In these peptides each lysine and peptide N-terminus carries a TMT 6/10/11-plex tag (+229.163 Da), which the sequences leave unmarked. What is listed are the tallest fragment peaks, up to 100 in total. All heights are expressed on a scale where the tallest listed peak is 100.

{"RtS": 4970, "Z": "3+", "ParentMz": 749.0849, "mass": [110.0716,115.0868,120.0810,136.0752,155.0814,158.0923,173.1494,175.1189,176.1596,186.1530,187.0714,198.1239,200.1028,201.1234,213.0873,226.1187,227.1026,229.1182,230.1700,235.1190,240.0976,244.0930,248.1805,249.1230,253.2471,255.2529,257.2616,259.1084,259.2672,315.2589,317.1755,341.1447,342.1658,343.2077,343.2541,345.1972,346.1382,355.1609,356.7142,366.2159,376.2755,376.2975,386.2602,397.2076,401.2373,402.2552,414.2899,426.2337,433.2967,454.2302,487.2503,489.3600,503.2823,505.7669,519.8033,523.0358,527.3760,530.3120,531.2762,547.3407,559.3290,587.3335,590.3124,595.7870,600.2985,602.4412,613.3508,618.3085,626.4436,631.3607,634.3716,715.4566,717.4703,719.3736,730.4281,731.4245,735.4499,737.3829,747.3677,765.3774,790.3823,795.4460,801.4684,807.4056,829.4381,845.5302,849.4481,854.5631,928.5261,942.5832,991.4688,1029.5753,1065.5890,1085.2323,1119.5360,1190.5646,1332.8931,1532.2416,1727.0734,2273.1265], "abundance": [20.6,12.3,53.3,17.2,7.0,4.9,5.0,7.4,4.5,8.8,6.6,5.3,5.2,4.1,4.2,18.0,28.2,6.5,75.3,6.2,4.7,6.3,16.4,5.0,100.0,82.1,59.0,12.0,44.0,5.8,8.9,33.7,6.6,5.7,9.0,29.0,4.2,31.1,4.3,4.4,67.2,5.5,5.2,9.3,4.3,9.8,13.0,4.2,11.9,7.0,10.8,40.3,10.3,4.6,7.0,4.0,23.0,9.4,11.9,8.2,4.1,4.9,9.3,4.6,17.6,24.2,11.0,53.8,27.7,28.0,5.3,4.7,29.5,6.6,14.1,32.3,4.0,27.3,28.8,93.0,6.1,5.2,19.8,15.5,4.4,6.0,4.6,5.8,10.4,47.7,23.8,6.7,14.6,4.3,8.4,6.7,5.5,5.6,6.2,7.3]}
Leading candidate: DWSFPEQALPQDLLK
Confidence: secure
Modifications: only the fixed ones; Molecular formula: C99[13C]8H163N21[15N]2O29; Monoisotopic mass: 2244.2196 Da; Precursor error: +5.9 ppm; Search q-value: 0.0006; Protein match: Lipoxygenase (KIW84_064054, A0A9D4WAL4); Position in protein: 587-601; Organism: Pisum sativum
Fragment ions:
b4+	765.3774
whole tag	230.1700
y1+	376.2755
b3+	618.3085
F immonium	120.0810
y6+	942.5832
y2+	489.3600
internal-PQD	341.1447
internal-PEQ	355.1609
y4+	717.4703
b1+	345.1972
b4-H2O+	747.3677
a4+	737.3829
y3+	602.4412
b6+	991.4688
b3-H2O+	600.2985
b2+	531.2762
a2+	503.2823
a3+	590.3124
b7+	1119.5360
internal-LPQD	454.2302
b8+	1190.5646
y5+	845.5302

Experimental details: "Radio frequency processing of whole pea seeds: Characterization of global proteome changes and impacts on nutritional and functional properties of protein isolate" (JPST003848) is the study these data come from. Sample: Lathyrus oleraceus subsp. oleraceus. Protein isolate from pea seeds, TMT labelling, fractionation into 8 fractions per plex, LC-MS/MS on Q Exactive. Digestion enzyme: trypsin. Instrument for these spectra: Q Exactive.